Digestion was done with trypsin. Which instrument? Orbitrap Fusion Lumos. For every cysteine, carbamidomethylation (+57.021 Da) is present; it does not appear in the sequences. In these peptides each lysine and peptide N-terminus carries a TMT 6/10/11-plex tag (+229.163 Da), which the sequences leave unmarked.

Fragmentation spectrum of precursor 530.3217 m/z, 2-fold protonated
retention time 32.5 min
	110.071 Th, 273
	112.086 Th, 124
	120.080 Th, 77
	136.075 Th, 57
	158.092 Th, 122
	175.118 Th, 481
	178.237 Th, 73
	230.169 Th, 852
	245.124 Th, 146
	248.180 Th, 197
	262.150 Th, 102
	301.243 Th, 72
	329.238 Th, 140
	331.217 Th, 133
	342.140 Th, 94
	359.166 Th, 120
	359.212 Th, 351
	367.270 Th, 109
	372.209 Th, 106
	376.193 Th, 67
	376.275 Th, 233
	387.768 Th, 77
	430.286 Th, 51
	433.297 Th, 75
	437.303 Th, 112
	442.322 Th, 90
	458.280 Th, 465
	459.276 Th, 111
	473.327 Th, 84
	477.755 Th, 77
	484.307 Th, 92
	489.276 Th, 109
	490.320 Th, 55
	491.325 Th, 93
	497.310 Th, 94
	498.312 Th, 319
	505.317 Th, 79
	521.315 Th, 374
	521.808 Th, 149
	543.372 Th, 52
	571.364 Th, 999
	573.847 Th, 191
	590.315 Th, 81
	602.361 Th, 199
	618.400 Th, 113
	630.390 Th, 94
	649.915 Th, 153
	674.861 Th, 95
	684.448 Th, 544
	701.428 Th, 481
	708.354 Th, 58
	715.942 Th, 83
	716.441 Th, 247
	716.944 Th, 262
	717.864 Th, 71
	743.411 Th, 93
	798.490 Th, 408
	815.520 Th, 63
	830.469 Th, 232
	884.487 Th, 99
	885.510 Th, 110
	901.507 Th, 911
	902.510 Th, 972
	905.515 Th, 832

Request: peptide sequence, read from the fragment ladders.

Precursor m/z 530.3217 at 2+ works out to 1058.629 Da neutral mass.

y ladder from the C-terminus, baseline water + proton = 19.018:
y1 175.118: +156.100 = R
y2 262.150: +87.032 = S
y3 376.193: +114.043 = N
y4 489.276: +113.083 = L/I
y5 602.361: +113.085 = L/I
y6 701.428: +99.067 = V
From the final y ion to the whole peptide (MH+): 358.21 = E with the terminal +229.16

b ladder, read from the N-terminal end, beginning with a proton (1.007):
b1 359.212: +358.205 = E with the terminal +229.16
b2 458.280: +99.068 = V
b3 571.364: +113.084 = L/I
b4 684.448: +113.084 = L/I
b5 798.490: +114.042 = N
From the last b ion to the whole peptide (MH+, less water): 243.14 = a mass that would fit R + S

Sequence matched: EVIINSR (theoretical mass 1058.629 Da). Caveat: nothing in these steps tells L from I.

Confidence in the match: very strong
Peak annotations:
175.118 y1 +R
262.150 y2 +S
376.193 y3 +N
489.276 y4 +I
602.361 y5 +I
701.428 y6 +V
359.212 b1 +E
458.280 b2 +V
571.364 b3 +I
684.448 b4 +I
798.490 b5 +N
158.092 y1-NH3
245.124 y2-NH3
359.166 y3-NH3
331.217 a1
430.286 a2
543.372 a3
521.315 precursor-H2O(2+)
521.808 precursor-NH3(2+)
112.086 immonium R-NH3
230.169 cleaved tag